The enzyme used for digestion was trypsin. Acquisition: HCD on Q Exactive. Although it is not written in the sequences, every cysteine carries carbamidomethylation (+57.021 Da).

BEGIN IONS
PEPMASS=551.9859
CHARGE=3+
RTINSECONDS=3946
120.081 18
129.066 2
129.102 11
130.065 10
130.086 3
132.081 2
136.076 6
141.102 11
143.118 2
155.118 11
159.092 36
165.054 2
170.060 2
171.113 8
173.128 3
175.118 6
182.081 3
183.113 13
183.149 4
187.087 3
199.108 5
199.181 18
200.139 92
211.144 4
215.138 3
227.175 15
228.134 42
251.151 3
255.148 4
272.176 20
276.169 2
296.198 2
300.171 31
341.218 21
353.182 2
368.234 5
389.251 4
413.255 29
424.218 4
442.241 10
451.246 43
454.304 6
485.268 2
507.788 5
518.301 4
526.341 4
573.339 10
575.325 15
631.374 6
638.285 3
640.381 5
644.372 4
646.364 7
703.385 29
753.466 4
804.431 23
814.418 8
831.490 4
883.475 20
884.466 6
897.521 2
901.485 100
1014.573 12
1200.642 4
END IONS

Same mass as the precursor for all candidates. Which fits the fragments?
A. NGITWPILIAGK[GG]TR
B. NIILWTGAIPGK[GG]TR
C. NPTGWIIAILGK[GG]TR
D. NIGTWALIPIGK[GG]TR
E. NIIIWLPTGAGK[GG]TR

NIIIWLPTGAGK[GG]TR, listed as E.

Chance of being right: 99%
Assignments:
175.118	y1
276.169	y2
518.301	y3
575.325	y4
646.364	y5
703.385	y6
804.431	y7
901.485	y8
451.246	y8^2
1014.573	y9
507.788	y9^2
1200.642	y10
228.134	b2
341.218	b3
454.304	b4
640.381	b5
753.466	b6
883.475	y8-H2O
884.466	y8-NH3
442.241	y8-H2O^2
200.139	a2
129.066	int(GA)
171.113	int(PT-CO)
183.149	int(LP-CO)
199.108	int(PT)
199.181	int(II-CO)
211.144	int(LP)
227.175	int(II)
272.176	int(IW-CO)
300.171	int(IW)
413.255	int(IIW)
526.341	int(IIIW)
159.092	imm. W